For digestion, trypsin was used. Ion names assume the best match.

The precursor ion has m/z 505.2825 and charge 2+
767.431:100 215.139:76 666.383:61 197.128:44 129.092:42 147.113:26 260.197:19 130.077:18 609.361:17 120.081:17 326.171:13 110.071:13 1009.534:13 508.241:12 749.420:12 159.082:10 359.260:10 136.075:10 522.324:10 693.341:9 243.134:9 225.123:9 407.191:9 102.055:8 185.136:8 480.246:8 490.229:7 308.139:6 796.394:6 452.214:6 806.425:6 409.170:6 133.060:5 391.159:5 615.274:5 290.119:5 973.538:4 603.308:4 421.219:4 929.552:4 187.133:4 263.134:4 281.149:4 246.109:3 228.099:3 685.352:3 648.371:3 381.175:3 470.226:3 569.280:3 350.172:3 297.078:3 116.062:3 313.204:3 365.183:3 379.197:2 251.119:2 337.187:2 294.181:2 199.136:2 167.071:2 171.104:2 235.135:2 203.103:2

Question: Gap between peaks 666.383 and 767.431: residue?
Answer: Gap 101.048: threonine (T), residue mass 101.048.

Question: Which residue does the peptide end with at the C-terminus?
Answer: The residue is lysine (K).

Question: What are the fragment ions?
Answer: 147.11 is y1 +K, 260.20 is y2 +I, 522.32 is y4 +YV, 609.36 is y5 +S, 666.38 is y6 +G, 767.43 is y7 +T, 243.13 is b2 +EI, 648.37 is y6-18, 749.42 is y7-18, 225.12 is b2-18, 326.17 is b3-18, 470.23 is b5-18, 102.06 is a1, 215.14 is a2, 228.10 is int TGS-18, 246.11 is int TGS, 350.17 is int SYV, 407.19 is int GSYV, 409.17 is int TGSY, 136.08 is imm. Y

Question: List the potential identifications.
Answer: EITGSYVIK (confidence 99%)

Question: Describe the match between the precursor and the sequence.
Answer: The m/z calculates to 505.2819, so the error is +1.3 ppm.

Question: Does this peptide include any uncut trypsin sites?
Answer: The peptide contains none.

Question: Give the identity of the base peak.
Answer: m/z 767.431 = y7; the last 7 residues (TGSYVIK), charge 1+.

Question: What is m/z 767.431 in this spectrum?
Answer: m/z 767.431 is identified as y7, representing the last 7 residues (TGSYVIK), charge 1+.